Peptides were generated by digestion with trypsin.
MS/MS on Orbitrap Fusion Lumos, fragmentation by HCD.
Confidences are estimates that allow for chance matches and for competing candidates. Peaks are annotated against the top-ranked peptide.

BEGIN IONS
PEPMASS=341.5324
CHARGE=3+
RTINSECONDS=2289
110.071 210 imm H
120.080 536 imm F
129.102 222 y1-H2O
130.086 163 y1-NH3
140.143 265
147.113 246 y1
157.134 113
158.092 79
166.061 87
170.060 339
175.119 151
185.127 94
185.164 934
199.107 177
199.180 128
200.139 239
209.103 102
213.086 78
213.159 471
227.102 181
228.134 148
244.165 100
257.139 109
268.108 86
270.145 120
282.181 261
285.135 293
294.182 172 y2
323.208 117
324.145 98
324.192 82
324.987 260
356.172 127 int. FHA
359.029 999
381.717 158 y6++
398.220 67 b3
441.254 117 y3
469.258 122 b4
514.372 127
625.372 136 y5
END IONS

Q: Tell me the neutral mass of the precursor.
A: From (m/z − 1.00728) × 3 we get 1021.575 Da.

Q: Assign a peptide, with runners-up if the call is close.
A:
1) LFHALFFK (99%)